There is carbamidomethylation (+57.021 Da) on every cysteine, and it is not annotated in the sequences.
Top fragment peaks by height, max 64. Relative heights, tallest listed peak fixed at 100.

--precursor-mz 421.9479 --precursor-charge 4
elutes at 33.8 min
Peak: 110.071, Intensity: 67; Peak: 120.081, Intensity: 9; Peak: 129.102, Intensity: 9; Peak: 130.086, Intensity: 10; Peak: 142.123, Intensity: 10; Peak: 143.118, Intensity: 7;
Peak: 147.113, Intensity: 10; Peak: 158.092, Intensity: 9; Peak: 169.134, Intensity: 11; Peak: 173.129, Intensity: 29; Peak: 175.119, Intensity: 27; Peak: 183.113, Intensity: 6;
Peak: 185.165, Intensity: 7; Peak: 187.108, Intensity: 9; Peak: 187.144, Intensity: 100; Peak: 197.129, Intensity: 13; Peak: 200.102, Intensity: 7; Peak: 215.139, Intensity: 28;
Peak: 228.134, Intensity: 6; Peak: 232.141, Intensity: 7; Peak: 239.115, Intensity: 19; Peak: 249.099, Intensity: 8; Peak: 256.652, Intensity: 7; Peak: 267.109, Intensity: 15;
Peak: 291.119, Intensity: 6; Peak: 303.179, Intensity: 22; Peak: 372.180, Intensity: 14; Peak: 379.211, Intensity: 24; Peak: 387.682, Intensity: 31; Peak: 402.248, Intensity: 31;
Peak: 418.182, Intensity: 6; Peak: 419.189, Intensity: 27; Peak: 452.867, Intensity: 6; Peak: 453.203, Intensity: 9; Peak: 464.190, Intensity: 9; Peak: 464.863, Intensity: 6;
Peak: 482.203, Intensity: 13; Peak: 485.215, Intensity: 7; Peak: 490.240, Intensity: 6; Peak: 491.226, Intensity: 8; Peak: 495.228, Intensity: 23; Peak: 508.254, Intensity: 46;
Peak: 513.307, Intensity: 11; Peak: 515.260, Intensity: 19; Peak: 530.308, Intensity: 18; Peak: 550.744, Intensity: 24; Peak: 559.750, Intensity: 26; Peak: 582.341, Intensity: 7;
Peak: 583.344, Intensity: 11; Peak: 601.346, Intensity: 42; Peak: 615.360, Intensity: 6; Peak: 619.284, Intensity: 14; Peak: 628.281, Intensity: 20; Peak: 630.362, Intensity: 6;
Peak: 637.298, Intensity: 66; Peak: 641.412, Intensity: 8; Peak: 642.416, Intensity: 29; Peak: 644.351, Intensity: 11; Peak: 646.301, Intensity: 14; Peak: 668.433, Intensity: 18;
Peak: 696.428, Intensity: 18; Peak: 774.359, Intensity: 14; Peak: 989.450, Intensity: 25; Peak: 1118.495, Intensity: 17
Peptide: TINTHEGGTHEEGFR (prob. 99%)
PTMs: none
Formula: C70H105N23O26
Theoretical neutral mass: 1683.7601 Da
Precursor error: +1.4 ppm
Backbone bonds with an ion: 10 of 14
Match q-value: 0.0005
Protein: DNA gyrase subunit B (gyrB, P9WG45)
Organism: Mycobacterium tuberculosis
Neutral mass: 1683.762 Da
Specificity: one end was not made by the enzyme
Order taken from the database: T1-I2, G7-T9, G13-F14
Peak assignments: 187.144 -> a2 | 110.071 -> imm H | 637.298 -> y5 | 508.254 -> y4 | 387.682 -> y6++ | 215.139 -> b2 | 175.119 -> y1 | 419.189 -> y11+++ | 559.750 -> y10++ | 989.450 -> y9 | 379.211 -> y3 | 550.744 -> y10-H2O++ | 495.228 -> y9++ | 628.281 -> y11++ | 239.115 -> internal-TH | 1118.495 -> y10 | 267.109 -> internal-HE | 619.284 -> y5-H2O | 774.359 -> y6 | 197.129 -> b2-H2O | 482.203 -> internal-NTHE | 120.081 -> imm F | 453.203 -> y12+++ 13C | 158.092 -> y1-NH3 | 491.226 -> y4-NH3 | 249.099 -> internal-HE-H2O | 228.134 -> internal-IN | 490.240 -> y4-H2O | 452.867 -> y12+++

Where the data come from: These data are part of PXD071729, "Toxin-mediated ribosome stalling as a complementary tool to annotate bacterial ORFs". Origin (species): Mycobacterium tuberculosis H37Rv. Digestion of the proteins employed trypsin. What were the spectra measured on? Orbitrap Eclipse.